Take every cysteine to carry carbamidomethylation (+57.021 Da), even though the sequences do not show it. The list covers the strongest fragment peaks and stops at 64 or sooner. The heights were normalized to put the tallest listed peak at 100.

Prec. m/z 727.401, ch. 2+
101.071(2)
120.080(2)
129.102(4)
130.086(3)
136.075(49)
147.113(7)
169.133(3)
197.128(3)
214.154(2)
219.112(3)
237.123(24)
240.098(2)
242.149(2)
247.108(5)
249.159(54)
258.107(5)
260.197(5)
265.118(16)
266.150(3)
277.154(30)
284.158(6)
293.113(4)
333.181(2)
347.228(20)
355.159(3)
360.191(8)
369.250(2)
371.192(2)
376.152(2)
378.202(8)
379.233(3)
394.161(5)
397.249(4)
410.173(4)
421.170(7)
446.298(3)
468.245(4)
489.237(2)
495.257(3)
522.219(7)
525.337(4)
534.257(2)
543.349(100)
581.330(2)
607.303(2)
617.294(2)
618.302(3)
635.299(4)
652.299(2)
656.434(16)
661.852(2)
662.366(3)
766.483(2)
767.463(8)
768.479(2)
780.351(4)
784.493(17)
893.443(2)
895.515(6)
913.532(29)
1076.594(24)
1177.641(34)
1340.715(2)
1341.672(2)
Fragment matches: 147.113 is y1+ | 260.197 is y2+ | 347.228 is y3+ | 446.298 is y4+ | 543.349 is y5+ | 656.434 is y6+ | 784.493 is y7+ | 913.532 is y8+ | 1076.594 is y9+ | 1177.641 is y10+ | 1340.715 is y11+ | 277.154 is b2+ | 378.202 is b3+ | 129.102 is y1-H2O+ | 130.086 is y1-NH3+ | 525.337 is y5-H2O+ | 766.483 is y7-H2O+ | 767.463 is y7-NH3+ | 895.515 is y8-H2O+ | 661.852 is y11-H2O++ | 360.191 is b3-H2O+ | 652.299 is b5-H2O+ | 780.351 is b6-H2O+ | 893.443 is b7-H2O+ | 249.159 is a2+ | 169.133 is internal-PV-CO | 197.128 is internal-PV | 214.154 is internal-QI-CO | 237.123 is internal-YT-CO | 240.098 is internal-EQ-H2O | 242.149 is internal-QI | 247.108 is internal-YT-H2O | 258.107 is internal-EQ | 265.118 is internal-YT | 266.150 is internal-PVS-H2O | 284.158 is internal-PVS | 293.113 is internal-YE | 371.192 is internal-EQI | 376.152 is internal-TYE-H2O | 394.161 is internal-TYE | 421.170 is internal-YEQ | 468.245 is internal-EQIP | 522.219 is internal-TYEQ | 534.257 is internal-YEQI | 101.071 is imm Q | 136.075 is imm Y
Proposed sequence: LYTYEQIPVSLK
Chance of being right: 0.99
Other contenders: none
Calculated mass: 1452.7864 Da
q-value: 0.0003
Order taken from the database: none

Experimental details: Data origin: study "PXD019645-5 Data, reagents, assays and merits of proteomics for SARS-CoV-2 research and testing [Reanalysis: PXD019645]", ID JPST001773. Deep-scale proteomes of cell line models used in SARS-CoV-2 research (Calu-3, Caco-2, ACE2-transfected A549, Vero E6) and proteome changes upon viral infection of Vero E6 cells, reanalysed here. The proteins had been digested by trypsin. Instrument of acquisition: Orbitrap Fusion Lumos.